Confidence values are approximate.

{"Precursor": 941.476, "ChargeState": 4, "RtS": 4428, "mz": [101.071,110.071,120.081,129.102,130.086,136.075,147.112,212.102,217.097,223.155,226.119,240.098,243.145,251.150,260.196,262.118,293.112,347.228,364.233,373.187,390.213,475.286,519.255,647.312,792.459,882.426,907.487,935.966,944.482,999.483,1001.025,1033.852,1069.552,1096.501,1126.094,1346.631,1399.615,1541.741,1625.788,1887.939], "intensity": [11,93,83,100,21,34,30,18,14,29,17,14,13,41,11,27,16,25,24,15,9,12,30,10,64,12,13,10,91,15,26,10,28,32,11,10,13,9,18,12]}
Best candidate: FNKEQQNAFYEILHLPNLNEEQRN(+0.98)GFIQSLK
How sure: 90%
Other possibilities: none close
Formula: C169H256N46O52
Share of listed intensity explained: 88%
Cleavages seen: 15 of 30
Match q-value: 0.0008
Source protein: Immunoglobulin G-binding protein A (spa, P38507)
Location: 216-246
Species: Staphylococcus aureus
Measured neutral mass: 3761.875 Da
Order not fixed by the main ion series: F1-N2, Q6-E11, P16-R23, G25-I27
Matched peaks:
101.07	immonium Q
110.07	immonium H
120.08	immonium F
129.10	y1-H2O
130.09	y1-NH3
136.08	immonium Y
147.11	y1
212.10	internal PN
223.16	internal LH-CO
243.15	internal NK
251.15	internal LH
260.20	y2
262.12	b2
293.11	internal YE
347.23	y3
364.23	internal ILH
373.19	b3-NH3
390.21	b3
475.29	y4
519.26	b4
647.31	b5
792.46	y7
907.49	y8
935.97	y16-NH3^2
944.48	y16^2
1001.03	y17^2
1069.55	y18^2
1126.09	y19^2
1399.62	b11
1625.79	b13
1887.94	y16

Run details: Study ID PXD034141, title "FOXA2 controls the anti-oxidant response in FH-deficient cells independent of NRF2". The sample is from Mus musculus. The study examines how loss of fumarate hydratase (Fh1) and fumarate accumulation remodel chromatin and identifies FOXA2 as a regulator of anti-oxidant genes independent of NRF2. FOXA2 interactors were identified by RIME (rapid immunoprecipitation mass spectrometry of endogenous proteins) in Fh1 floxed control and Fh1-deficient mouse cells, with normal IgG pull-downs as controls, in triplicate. Sample details: strain: Fh1-/- clone 1 cell line; material: cells; genotype: Fh1 knockout; treatment: normal IgG pull-down; time: 48 hours culture; extract: RIME immunoprecipitation, on-bead tryptic digest. Proteins were proteolysed with trypsin. The measurements used Q Exactive HF as the mass spectrometer and HCD for fragmentation.